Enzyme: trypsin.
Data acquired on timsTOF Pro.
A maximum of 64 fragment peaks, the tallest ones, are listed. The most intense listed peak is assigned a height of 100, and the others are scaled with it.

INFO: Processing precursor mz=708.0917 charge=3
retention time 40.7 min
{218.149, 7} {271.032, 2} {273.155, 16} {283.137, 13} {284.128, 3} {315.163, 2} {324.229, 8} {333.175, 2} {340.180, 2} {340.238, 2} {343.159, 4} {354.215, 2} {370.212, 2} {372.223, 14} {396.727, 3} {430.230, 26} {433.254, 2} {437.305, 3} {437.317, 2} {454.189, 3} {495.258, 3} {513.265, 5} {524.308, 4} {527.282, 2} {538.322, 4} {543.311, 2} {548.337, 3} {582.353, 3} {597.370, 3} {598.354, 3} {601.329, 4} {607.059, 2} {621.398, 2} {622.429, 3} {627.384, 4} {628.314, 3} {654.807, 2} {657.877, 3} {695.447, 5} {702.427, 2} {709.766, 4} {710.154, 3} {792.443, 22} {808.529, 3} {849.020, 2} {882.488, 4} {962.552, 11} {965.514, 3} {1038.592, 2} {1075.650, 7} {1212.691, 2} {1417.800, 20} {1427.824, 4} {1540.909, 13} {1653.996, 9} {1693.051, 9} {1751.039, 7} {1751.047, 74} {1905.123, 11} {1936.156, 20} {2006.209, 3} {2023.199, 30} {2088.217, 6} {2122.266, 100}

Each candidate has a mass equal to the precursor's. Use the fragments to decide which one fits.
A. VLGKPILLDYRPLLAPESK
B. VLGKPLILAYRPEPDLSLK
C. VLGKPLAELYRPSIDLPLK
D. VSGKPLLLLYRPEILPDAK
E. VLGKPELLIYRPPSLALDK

Pick D, VSGKPLLLLYRPEILPDAK.

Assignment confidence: near certain, 99%
Peak annotations:
m/z 218.149: y2
m/z 333.175: y3
m/z 430.230: y4
m/z 543.311: y5
m/z 882.488: y8
m/z 1038.592: y9
m/z 601.329: y10^2
m/z 657.877: y11^2
m/z 1427.824: y12
m/z 1540.909: y13
m/z 1653.996: y14
m/z 1751.047: y15
m/z 1936.156: y17
m/z 2023.199: y18
m/z 372.223: b4
m/z 582.353: b6
m/z 695.447: b7
m/z 808.529: b8
m/z 1693.051: b15
m/z 1905.123: b17
m/z 315.163: y3-18
m/z 354.215: b4-18
m/z 702.427: prec-17^3
m/z 2122.266: prec
m/z 273.155: internal SGK
m/z 324.229: internal PLL
m/z 433.254: internal LYR